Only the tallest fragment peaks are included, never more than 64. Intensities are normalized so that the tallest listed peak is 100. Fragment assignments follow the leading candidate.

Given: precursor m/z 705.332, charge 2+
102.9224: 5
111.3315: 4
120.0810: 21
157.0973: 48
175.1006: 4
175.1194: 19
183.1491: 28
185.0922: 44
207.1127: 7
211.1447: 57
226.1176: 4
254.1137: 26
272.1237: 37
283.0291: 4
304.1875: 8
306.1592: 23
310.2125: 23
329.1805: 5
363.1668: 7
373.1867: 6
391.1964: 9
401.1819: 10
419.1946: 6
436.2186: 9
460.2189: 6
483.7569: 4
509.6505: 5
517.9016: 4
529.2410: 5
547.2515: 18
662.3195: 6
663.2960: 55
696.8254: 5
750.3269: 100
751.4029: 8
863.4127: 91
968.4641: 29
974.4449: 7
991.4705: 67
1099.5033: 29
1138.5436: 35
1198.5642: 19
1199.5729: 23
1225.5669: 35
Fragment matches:
y1 +R 175.12
y2 +M 306.16
y5 +PME 663.30
y6 +S 750.33
y7 +L 863.41
y8 +Q 991.47
y9 +F 1138.54
y10 +S 1225.57
b2 +SP 185.09
b3 +S 272.12
b4 +F 419.19
b5 +Q 547.25
y8-NH3 974.44
b3-H2O 254.11
b4-H2O 401.18
b5-H2O 529.24
a2 157.10
a4 391.20
precursor-NH3 2+ 696.83
internal QLS 329.18
internal SFQ 363.17
internal PSFQ 460.22
Imm-F 120.08
Putative peptide: SPSFQLSPMEMR
Certainty: almost certain
Modified residues: none
Calculated mass: 1408.6479 Da
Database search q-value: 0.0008
From protein: Slr1668 protein (slr1668, P74673)
Location: 51-62
Species: Synechocystis sp.
Termini: one end was not made by the enzyme
Order not shown by the fragments: S1-P2, P8-E10

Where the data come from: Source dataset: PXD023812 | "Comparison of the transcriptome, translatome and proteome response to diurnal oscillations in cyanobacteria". Sample organism: Synechocystis sp. PCC 6803 substr. GT-I. Sample conditions: strain: PCC 6803 substrain GT-I; material: cells; medium: BG-11; setting: turbidostat photobioreactor, artificial day-night light regime, 7% CO2. Protease used: trypsin. Precursors were fragmented using HCD; instrument: Q Exactive HF.